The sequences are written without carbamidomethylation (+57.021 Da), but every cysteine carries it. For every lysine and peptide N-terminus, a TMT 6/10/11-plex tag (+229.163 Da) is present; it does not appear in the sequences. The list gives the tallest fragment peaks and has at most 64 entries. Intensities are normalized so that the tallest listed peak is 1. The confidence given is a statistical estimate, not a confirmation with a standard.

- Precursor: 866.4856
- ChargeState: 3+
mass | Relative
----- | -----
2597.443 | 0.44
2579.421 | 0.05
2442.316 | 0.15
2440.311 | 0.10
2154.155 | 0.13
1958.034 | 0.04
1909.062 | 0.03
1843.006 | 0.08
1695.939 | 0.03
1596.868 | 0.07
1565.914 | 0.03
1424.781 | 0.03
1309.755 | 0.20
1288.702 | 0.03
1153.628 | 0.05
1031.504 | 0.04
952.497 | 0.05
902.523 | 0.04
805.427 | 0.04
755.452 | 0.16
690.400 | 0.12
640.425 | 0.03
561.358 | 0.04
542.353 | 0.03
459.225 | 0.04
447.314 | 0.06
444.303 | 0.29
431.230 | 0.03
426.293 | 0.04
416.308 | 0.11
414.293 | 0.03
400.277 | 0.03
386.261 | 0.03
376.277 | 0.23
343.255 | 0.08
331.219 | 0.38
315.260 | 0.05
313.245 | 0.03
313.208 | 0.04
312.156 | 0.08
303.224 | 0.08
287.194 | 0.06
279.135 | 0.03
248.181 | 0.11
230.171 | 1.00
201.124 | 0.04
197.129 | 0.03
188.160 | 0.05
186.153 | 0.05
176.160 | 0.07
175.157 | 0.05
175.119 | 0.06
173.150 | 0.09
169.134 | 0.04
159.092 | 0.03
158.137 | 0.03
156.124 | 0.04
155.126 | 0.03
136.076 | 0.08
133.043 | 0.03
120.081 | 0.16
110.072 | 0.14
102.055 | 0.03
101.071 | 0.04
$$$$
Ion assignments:
* 376.277 = y_1 +K
* 447.314 = y_2 +A
* 561.358 = y_3 +N
* 690.400 = y_4 +E
* 805.427 = y_5 +D
* 952.497 = y_6 +F
* 1309.755 = y_7 +K
* 1424.781 = y_8 +D
* 1596.868 = y_10 +TA
* 1695.939 = y_11 +V
* 1843.006 = y_12 +F
* 1958.034 = y_13 +D
* 2154.155 = y_15 +PV
* 331.219 = b_1 +T
* 444.303 = b_2 +L
* 640.425 = b_4 +PV
* 755.452 = b_5 +D
* 902.523 = b_6 +F
* 1288.702 = b_10
* 426.293 = b_2-H2O
* 303.224 = a_1
* 416.308 = a_2
* 2597.443 = p
* 169.134 = int. PV-CO
* 197.129 = int. PV
* 201.124 = int. VT
* 312.156 = int. PVD
* 459.225 = int. PVDF
* 102.055 = imm(E)
* 120.081 = imm(F)
* 230.171 = tag ion
Proposed sequence: TLPVDFVTADKFDENAK, 0.99
Modified residues: only the fixed ones | Formula: C110[13C]12H192N23[15N]3O35 | Theoretical neutral mass: 2596.4357 Da | Share of listed intensity explained: 70% | Bonds covered: 14 of 16 | From protein: Phosphoglycerate kinase 1 (PGK1, P00558) | Species: Homo sapiens | Measured neutral mass: 2596.435 Da | Termini: one end was not made by the enzyme | Order not fixed by the main ion series: P3-V4, T8-A9

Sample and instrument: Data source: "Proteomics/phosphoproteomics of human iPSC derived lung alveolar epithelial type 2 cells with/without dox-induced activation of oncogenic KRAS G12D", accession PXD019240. Species sampled: Homo sapiens. Experimental condition: strain: iPSC line with NKX2-1 GFP and SFTPC tdTomato reporters; material: iPSC-derived alveolar epithelial type 2 cells; genotype: doxycycline-inducible KRAS G12D in AAVS1; extract: whole proteome; tmt mix: doxycycline vs vehicle. Protease used: trypsin. MS instrument: Q Exactive HF-X. The software merged each recognised isotope cluster into one peak at charge 1.